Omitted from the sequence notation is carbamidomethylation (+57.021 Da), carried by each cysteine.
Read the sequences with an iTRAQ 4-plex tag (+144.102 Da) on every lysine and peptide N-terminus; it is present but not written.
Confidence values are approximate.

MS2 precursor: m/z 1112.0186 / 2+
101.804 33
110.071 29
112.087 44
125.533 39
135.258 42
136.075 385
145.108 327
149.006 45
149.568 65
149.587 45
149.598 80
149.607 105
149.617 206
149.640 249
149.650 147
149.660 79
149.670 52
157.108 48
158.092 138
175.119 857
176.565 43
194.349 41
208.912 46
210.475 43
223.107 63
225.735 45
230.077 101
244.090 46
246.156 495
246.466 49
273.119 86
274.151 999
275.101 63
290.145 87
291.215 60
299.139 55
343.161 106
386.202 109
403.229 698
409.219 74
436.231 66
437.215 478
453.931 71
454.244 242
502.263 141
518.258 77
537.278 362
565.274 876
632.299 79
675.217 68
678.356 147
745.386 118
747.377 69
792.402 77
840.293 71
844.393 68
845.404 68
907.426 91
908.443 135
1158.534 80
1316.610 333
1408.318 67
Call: EYQLNDSASYYLNDLDR
Confidence: 0.99
Precursor error: -1.0 ppm; Explained intensity: 73%; Cleavages seen: 14 of 16; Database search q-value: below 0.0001; Protein: Guanine nucleotide-binding protein G(i) subunit alpha-3 (Gnai3, Q9DC51); Location: 145-161; Measured neutral mass: 2222.023 Da
Ion assignments:
m/z 274.15: b1+
m/z 565.27: b3+
m/z 175.12: y1+
m/z 403.23: y3+
m/z 246.16: a1+
m/z 437.22: b2+
m/z 136.08: imm. Y
m/z 537.28: a3+
m/z 1316.61: y11+
m/z 145.11: tag ion
m/z 678.36: b4+
m/z 158.09: y1-NH3+
m/z 908.44: y7+
m/z 745.39: y6+
m/z 386.20: y3-NH3+
m/z 343.16: int. LND
m/z 230.08: int. ND
m/z 907.43: b6+
m/z 290.15: y2+
m/z 273.12: y2-NH3+
m/z 1158.53: y9+
m/z 632.30: y5+
m/z 518.26: y4+
m/z 792.40: b5+
m/z 409.22: a2+
m/z 157.11: y1-H2O+
m/z 112.09: imm. R-NH3

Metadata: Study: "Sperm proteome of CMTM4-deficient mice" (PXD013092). Sample organism: Mus musculus. The sample: material: sperm; itraq mix: Cmtm4 knockout and wild type. The digest was prepared with trypsin. Measured on Q Exactive.